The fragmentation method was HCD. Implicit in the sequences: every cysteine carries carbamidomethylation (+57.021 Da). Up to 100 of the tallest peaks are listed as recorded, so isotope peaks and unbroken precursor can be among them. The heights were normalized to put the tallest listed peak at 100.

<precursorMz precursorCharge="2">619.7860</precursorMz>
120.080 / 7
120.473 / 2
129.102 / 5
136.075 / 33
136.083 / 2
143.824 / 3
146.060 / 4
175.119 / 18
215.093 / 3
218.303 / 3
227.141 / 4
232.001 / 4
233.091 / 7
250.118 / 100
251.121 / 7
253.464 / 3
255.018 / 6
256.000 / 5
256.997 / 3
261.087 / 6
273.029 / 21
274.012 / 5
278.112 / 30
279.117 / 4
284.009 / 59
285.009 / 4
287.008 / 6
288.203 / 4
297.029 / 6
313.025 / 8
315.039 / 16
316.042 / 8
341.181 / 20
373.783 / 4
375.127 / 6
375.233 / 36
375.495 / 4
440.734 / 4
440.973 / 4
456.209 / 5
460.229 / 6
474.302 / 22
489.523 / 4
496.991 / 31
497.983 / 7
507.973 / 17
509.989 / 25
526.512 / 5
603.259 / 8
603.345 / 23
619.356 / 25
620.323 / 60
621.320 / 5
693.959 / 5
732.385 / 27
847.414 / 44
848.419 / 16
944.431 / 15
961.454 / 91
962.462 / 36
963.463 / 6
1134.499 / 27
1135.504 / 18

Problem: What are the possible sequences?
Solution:
  NYNDEEVSIR 99%

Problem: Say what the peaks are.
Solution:
ion	m/z
a2	250.12
y8	961.45
y7	847.41
y3	375.23
y8 13C	962.46
imm. Y	136.08
b2	278.11
y6	732.39
y5	603.35
y4	474.30
y1	175.12
y7 13C	848.42
y8-NH3	944.43
a2 13C	251.12
b3-NH3	375.13
y8 13C2	963.46
b2-NH3	261.09
b2 13C	279.12
y2	288.20

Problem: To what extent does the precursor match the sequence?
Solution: The calculated m/z equals 619.7860; accordingly, the error equals 0.0 ppm.

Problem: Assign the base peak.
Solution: The signal at m/z 250.118 is annotated a2: the first 2 residues (NY), charge 1+, minus CO.